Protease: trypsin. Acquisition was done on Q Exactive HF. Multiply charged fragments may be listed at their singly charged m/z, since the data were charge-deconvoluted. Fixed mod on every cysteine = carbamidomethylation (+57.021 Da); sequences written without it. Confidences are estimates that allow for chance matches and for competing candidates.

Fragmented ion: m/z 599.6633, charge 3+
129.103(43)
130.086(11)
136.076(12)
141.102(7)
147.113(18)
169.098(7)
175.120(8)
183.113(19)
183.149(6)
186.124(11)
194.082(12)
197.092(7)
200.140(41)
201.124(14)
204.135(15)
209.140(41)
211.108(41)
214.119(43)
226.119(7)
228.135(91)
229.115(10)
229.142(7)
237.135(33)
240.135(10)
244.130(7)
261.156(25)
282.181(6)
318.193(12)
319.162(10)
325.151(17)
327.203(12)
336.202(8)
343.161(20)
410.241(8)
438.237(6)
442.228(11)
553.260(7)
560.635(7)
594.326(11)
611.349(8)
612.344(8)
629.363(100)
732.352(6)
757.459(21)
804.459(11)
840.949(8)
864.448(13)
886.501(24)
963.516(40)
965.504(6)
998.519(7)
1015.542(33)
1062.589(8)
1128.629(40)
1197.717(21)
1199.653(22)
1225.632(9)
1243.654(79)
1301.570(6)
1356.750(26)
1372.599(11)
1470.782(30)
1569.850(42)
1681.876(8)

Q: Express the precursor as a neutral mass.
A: Neutral mass = 3 × (m/z − 1.00728) = 1795.968 Da.

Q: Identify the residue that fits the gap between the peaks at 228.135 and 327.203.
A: The interval measures 99.068 and matches valine (V), residue mass 99.068.

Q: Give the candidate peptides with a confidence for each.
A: VQVNIDLEEKPGTINK
Confidence: high, 99%

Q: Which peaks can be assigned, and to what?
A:
m/z 147.113: y1 +K
m/z 261.156: y2 +N
m/z 629.363: y6
m/z 757.459: y7 +K
m/z 886.501: y8 +E
m/z 1015.542: y9 +E
m/z 1128.629: y10 +L
m/z 1243.654: y11 +D
m/z 1356.750: y12 +I
m/z 1470.782: y13 +N
m/z 1569.850: y14 +V
m/z 228.135: b2 +VQ
m/z 327.203: b3 +V
m/z 129.103: y1-H2O
m/z 130.086: y1-NH3
m/z 244.130: y2-NH3
m/z 229.142: y4-H2O 2+
m/z 611.349: y6-H2O
m/z 998.519: y9-NH3
m/z 840.949: y15-NH3 2+
m/z 211.108: b2-NH3
m/z 200.140: a2
m/z 186.124: VN-CO internal
m/z 214.119: VN internal
m/z 343.161: NID internal
m/z 442.228: VNID internal

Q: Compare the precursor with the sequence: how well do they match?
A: The deviation from the calculated m/z of 599.6633 is +0.1 ppm.

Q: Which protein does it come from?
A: Glycine cleavage system H protein (BJF96_g6747, A0A444RTN4), residues 117 to 132.

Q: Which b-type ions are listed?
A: b2 and b3.